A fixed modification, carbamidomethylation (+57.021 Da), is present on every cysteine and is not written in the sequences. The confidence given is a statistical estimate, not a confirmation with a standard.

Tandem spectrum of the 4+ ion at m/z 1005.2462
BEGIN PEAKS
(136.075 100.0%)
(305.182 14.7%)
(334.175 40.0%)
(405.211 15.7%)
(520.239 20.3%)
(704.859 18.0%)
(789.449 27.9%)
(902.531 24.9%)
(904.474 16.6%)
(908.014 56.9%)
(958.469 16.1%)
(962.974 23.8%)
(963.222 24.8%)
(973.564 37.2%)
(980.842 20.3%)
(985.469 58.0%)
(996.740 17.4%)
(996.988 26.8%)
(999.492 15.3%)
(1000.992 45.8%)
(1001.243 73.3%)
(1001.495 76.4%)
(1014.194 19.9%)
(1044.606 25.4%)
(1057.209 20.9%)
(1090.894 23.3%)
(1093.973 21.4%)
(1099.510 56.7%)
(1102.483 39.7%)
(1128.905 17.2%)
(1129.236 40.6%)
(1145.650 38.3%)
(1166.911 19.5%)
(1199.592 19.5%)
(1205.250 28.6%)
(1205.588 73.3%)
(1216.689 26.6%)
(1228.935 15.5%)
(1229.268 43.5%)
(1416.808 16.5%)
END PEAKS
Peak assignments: 136.08 -> imm Y; 305.18 -> y3; 334.18 -> b3; 405.21 -> b4; 520.24 -> b5; 789.45 -> y8; 902.53 -> y9; 908.01 -> y19(2+); 973.56 -> y10; 1000.99 -> prec-17(4+); 1001.24 -> prec-17(4+) 13C; 1001.50 -> prec-17(4+) 13C2; 1014.19 -> y30(3+); 1044.61 -> y11; 1057.21 -> y31(3+); 1090.89 -> y32(3+); 1093.97 -> b20-17(2+); 1102.48 -> b20(2+); 1128.91 -> y33(3+); 1129.24 -> y33(3+) 13C; 1145.65 -> y12; 1166.91 -> y34(3+); 1205.25 -> y35(3+); 1205.59 -> b35(3+); 1216.69 -> y13; 1228.94 -> y36(3+); 1229.27 -> y36(3+) 13C; 1416.81 -> y15
Shortlist:
1. LGYADNNTETTQASHQENTQPSTISLATAAIADKAVSAK | 90%
Chemical formula: C168H273N49O65
Calculated monoisotopic mass: 4016.9563 Da
Intensity explained: 76%
Bond coverage: 17 of 38
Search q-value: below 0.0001

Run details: Conditions of this sample: material: tempeh; extract: SDS lysate, S-Trap tryptic peptides. The peptides come from proteins digested with trypsin. Acquired on Orbitrap Exploris 480 with HCD.